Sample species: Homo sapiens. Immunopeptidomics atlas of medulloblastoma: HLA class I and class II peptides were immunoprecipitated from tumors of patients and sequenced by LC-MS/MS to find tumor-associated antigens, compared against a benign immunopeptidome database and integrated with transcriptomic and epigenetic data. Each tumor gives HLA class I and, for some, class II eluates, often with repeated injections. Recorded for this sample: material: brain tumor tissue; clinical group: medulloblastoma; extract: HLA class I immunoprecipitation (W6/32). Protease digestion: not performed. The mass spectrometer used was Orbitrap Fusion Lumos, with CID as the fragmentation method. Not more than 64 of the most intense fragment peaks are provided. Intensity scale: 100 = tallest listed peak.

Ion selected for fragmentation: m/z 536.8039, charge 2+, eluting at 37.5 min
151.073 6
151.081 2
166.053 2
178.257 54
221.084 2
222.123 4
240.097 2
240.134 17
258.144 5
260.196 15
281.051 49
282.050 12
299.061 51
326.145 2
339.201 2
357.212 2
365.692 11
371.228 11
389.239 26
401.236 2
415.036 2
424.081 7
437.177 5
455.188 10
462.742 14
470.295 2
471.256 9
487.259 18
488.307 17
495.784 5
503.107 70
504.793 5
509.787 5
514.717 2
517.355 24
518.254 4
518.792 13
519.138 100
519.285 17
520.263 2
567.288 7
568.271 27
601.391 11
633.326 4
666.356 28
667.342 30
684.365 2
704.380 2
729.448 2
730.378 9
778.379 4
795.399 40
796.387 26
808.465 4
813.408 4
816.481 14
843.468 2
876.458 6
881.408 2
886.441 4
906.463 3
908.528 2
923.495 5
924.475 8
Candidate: QQSQLVEKL
Match confidence: secure
Elemental formula: C46H81N13O16
Mass error: +0.8 ppm
Share of listed intensity explained: 37%
Bond coverage: 7 of 8
Protein: Kinesin-1 heavy chain (KIF5B, P33176)
Species: Homo sapiens
Observed mass: 1071.593 Da
Order not fixed by the main ion series: none
Assigned peaks:
151.073 6 none
151.081 2 none
166.053 2 none
178.257 54 none
221.084 2 none
222.123 4 none
240.097 2 b2-NH3
240.134 17 none
258.144 5 none
260.196 15 y2
281.051 49 none
282.050 12 none
299.061 51 none
326.145 2 b3-H2O
339.201 2 int. VEK-H2O
357.212 2 int. VEK
365.692 11 none
371.228 11 y3-H2O
389.239 26 y3
401.236 2 none
415.036 2 none
424.081 7 none
437.177 5 none
455.188 10 b4-NH3
462.742 14 b8-NH3(2+)
470.295 2 y4-H2O
471.256 9 b8(2+)
487.259 18 none
488.307 17 y4
495.784 5 none
503.107 70 none
504.793 5 none
509.787 5 none
514.717 2 none
517.355 24 none
518.254 4 none
518.792 13 none
519.138 100 none
519.285 17 none
520.263 2 none
567.288 7 b5-H2O
568.271 27 b5-NH3
601.391 11 y5
633.326 4 none
666.356 28 b6-H2O
667.342 30 b6-NH3
684.365 2 b6
704.380 2 none
729.448 2 y6
730.378 9 none
778.379 4 none
795.399 40 b7-H2O
796.387 26 b7-NH3
808.465 4 none
813.408 4 b7
816.481 14 y7
843.468 2 none
876.458 6 none
881.408 2 none
886.441 4 none
906.463 3 none
908.528 2 none
923.495 5 b8-H2O
924.475 8 b8-NH3